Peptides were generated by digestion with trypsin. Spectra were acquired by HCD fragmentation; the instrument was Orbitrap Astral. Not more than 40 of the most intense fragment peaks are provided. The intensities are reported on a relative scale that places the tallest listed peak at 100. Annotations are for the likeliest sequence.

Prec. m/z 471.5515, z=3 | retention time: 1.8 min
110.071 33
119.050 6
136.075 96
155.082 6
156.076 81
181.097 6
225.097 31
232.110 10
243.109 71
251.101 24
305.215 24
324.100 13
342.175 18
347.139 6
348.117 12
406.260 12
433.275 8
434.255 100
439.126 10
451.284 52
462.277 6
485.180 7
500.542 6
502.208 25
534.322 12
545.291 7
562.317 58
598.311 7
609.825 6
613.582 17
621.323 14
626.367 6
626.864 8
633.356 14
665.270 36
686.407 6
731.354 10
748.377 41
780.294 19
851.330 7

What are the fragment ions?
110.071	Imm-H
136.075	Imm-Y
156.076	y1+
225.097	y2-H2O+
243.109	y2+
305.215	tag ion
324.100	internal YC[Carbamidomethyl]
342.175	y3+
347.139	internal C[Carbamidomethyl]VS
406.260	a1+
434.255	b1+
439.126	internal DYC[Carbamidomethyl]
502.208	y4+
534.322	a2+
545.291	b2-NH3+
562.317	b2+
633.356	b3+
665.270	y5+
731.354	b4-NH3+
748.377	b4+
780.294	y6+
851.330	y7+

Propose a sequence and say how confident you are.
[TMTpro]-EQADYC[Carbamidomethyl]VSH
Assignment confidence: 99%
Also possible: none in contention